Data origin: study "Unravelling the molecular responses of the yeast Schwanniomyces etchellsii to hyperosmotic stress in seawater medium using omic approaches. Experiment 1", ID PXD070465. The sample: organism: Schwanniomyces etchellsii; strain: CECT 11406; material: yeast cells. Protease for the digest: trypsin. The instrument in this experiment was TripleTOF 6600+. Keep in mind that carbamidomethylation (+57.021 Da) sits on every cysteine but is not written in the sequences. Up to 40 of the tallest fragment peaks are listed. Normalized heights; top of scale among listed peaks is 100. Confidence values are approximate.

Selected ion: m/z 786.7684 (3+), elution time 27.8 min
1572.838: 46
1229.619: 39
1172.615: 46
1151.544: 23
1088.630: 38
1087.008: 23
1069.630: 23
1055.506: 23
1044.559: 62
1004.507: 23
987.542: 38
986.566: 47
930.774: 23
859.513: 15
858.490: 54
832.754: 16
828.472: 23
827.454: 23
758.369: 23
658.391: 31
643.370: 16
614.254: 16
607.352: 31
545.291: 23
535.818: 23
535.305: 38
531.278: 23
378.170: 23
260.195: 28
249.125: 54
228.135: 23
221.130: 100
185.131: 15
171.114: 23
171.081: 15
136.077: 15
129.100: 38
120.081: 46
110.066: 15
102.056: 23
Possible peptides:
  IAEKFNLGLTVQGESILPATEK 90%
Modifications: none; Formula: C106H176N26O34; Calculated monoisotopic mass: 2357.2842 Da; Precursor error: -0.4 ppm; Cleavages seen: 8 of 21; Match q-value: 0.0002; Neutral mass: 2357.283 Da; Order not fixed by the main ion series: I1-A2, E3-N6, L7-L9, T10-V11, S15-L17, P18-K22
Labelled peaks:
102.06 → imm(E)
120.08 → imm(F)
185.13 → b2
535.31 → b10-H2O^2
545.29 → y5
828.47 → y16^2
858.49 → y8
986.57 → b9
987.54 → y9
1044.56 → y10
1172.62 → y11